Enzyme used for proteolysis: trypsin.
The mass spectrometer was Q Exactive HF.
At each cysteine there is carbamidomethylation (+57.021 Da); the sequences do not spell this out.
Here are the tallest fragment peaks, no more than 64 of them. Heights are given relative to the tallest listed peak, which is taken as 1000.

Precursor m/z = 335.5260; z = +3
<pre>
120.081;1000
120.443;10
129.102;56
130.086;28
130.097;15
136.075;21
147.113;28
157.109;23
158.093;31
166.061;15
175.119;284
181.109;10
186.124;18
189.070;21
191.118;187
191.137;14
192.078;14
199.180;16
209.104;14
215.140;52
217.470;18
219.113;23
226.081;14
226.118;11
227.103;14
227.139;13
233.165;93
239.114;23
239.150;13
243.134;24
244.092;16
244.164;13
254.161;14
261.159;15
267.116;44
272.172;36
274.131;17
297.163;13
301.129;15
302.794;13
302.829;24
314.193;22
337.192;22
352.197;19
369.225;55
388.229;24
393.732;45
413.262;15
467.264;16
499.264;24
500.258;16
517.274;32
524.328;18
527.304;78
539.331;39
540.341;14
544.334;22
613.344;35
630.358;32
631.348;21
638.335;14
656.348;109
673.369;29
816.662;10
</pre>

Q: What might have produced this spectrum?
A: AFIENVRR
Est. probability: 0.98

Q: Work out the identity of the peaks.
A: Imm-F (120.081), y1-H2O (157.109), y1-NH3 (158.093), y1 (175.119), a2 (191.118), IE-CO internal (215.140), b2 (219.113), EN-H2O internal (226.081), FI-CO internal (233.165), IE internal (243.134), EN internal (244.092), FI internal (261.159), y2-NH3 (314.193), y5 2+ (337.192), y6 2+ (393.732), y3-NH3 (413.262), y7 2+ (467.264), ENVR internal (499.264), y4-NH3 (527.304), y4 (544.334), b6-H2O (656.348), y5 (673.369)